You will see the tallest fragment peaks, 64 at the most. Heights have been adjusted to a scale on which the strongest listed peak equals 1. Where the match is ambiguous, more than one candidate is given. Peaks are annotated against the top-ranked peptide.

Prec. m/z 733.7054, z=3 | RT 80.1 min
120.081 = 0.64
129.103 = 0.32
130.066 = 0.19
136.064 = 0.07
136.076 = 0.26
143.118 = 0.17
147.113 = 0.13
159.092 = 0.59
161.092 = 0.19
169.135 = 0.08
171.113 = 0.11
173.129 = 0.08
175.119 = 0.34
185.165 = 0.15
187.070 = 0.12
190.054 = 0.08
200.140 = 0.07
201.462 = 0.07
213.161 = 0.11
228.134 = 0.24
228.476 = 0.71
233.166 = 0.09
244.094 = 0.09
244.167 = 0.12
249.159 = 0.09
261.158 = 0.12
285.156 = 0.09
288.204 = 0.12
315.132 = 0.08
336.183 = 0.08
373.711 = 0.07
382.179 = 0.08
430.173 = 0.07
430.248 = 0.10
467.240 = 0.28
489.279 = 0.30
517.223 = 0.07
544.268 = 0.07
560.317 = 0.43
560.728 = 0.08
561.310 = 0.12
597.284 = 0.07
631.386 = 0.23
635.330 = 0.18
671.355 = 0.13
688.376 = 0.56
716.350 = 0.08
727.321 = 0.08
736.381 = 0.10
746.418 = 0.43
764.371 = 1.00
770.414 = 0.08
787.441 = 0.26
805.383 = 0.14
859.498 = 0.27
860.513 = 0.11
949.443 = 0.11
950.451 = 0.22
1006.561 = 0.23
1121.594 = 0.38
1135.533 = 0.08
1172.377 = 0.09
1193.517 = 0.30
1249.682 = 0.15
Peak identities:
- y1 +R, 175.12
- y5, 631.39
- y6 +D, 746.42
- y6++, 373.71
- y7 +L, 859.50
- y7++, 430.25
- y8 +F, 1006.56
- y9 +D, 1121.59
- b3 +RFY, 467.24
- b5 +PA, 635.33
- b6 +E, 764.37
- b7 +W, 950.45
- a6, 736.38
- int FL-CO, 233.17
- int QD, 244.09
- int FL, 261.16
- int WQD, 430.17
- immonium F, 120.08
- immonium Y, 136.08
- immonium W, 159.09
Match: RFYPAEWQDFLDSLQKR
ID confidence: 99%
Formula: C102H147N27O28
Mass error: +1.6 ppm
Bond coverage: 10 of 16
Source protein: Nucleolar protein 16 (NOP16, Q9Y3C1)
Position in protein: 157-173
Taxon: Homo sapiens
Observed mass: 2198.094 Da

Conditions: The sample was obtained from Homo sapiens. Experimental condition: strain: HEK-293T; material: nuclear extract; extract: mNeonGreen-Trap immunoprecipitation. Digestion was done with trypsin. Acquired on Orbitrap Exploris 480 with HCD.